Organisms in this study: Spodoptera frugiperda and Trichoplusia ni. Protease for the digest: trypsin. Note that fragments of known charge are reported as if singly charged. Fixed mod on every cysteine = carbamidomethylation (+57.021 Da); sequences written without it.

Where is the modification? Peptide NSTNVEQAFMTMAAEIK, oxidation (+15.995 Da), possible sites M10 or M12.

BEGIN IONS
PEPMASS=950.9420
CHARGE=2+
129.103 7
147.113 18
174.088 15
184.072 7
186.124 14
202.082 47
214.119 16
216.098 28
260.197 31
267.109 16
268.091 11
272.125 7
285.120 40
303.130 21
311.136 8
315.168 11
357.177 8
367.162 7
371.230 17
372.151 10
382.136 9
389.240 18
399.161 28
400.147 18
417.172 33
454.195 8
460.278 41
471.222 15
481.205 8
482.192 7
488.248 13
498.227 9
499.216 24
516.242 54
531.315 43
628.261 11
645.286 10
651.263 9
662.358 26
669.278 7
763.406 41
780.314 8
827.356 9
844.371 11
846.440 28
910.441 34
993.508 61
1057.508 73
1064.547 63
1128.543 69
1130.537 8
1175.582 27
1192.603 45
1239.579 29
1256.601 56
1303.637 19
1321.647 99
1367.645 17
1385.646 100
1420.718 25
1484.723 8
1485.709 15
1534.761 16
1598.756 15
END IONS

The site is M10, that is, NSTNVEQAFM(+15.99)TMAAEIK. ion(s): y6 at 662.358 and y7 at 763.406 | fits: M10 | does not fit: M12.

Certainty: firm, 99%
Marked peaks: y12 1385.646, y12-CH4SO 1321.647, y9 1057.508, y10 1128.543, y10-CH4SO 1064.547, y9-CH4SO 993.508, y11 1256.601, b5 516.242, b2 202.082, y11-CH4SO 1192.603, y5 531.315, y4 460.278, y7 763.406, b3-H2O 285.120, y8 910.441, b4 417.172, y2 260.197, y11-NH3 1239.579, y8-CH4SO 846.440, int(TN) 216.098, b4-H2O 399.161, y6 662.358, y13-CH4SO 1420.718, b5-NH3 499.216, b3 303.130, y3 389.240, b4-NH3 400.147, y1 147.113, y12-H2O 1367.645, y3-H2O 371.230, y14-CH4SO 1534.761, int(NV) 214.119, int(NVEQ) 471.222, a2 174.088, y14 1598.756, int(NV-CO) 186.124, a5 488.248, int(TNV) 315.168, b6-NH3 628.261, b6 645.286, b8-NH3 827.356, b5-H2O 498.227, int(VEQ) 357.177, y13 1484.723, b2-H2O 184.072, y1-H2O 129.103, int(AAE) 272.125